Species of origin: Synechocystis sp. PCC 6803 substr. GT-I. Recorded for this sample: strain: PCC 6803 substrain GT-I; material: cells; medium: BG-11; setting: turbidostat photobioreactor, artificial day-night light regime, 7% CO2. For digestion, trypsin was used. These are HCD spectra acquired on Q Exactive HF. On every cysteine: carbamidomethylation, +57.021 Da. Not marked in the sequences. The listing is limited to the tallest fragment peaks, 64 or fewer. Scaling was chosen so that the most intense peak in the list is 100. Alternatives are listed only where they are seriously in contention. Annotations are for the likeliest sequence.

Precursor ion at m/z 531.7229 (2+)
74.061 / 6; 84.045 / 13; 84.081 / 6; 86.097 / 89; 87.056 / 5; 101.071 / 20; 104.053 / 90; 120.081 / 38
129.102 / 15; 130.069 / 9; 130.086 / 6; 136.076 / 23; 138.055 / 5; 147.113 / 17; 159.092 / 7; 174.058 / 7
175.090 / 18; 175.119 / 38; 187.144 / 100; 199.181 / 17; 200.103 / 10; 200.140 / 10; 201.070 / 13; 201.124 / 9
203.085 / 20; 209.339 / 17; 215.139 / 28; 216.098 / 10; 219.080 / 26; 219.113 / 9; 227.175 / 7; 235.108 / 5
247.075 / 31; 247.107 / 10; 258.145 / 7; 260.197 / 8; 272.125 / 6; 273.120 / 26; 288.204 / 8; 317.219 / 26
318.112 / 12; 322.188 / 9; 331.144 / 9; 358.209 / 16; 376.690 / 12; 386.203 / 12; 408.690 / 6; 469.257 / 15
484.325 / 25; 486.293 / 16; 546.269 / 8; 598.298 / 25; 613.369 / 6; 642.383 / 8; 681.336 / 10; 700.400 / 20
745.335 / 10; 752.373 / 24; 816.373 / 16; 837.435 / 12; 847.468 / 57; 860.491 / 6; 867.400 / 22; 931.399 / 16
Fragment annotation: 84.045 [E-H2O immonium], 104.053 [M immonium], 120.081 [F immonium], 175.119 [y1], 219.080 [a2], 247.075 [b2], 318.112 [b3], 322.188 [y2], 376.690 [y6-CH4SO(2+)], 408.690 [y6(2+)], 469.257 [y3], 598.298 [y4], 681.336 [y5-CH4SO], 745.335 [y5], 752.373 [y6-CH4SO], 816.373 [y6], 867.400 [y7-CH4SO], 931.399 [y7]
Likeliest peptide: MDAM(+15.99)EFFR [0.99]
Mods: oxidation on M4 | Molecular formula: C46H67N11O14S2 | Share of listed intensity explained: 35% | Bond coverage: 7 of 7 | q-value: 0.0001 | Taxon: Synechocystis sp.